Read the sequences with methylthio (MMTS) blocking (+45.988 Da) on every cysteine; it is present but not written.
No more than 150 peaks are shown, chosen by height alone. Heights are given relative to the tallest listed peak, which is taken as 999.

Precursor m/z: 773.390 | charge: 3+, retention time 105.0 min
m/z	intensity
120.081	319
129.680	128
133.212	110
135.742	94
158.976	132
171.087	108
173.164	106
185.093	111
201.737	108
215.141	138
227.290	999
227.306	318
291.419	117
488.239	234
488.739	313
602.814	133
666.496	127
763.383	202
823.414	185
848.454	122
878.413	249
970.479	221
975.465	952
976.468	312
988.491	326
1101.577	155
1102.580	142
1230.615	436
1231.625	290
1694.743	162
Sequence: ASSHPLFTFLEIPDGLSETEK
P(correct): 0.90
Modifications: none
Chemical formula: C105H160N24O35
Monoisotopic mass: 2317.1478 Da
Share of listed intensity explained: 55%
Backbone bonds with an ion: 6 of 20
Measured neutral mass: 2317.148 Da
Identified fragments:
ion	m/z
imm(F)	120.081
y9++	488.239
y7	763.383
b8-H2O	823.414
y8	878.413
b9-H2O	970.479
y9	975.465
y9 isotope	976.468
b9	988.491
b10	1101.577
b10 isotope	1102.580
b11	1230.615
b11 isotope	1231.625

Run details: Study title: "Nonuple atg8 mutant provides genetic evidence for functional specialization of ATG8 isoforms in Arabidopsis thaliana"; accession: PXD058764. The biological source of the sample is Arabidopsis thaliana. The sample: strain: Col-0; material: seedlings, 7-day-old; extract: streptavidin pull-down of biotinylated proteins, on-bead trypsin digest. Proteins were digested with trypsin. Setup: Orbitrap Exploris 480, HCD.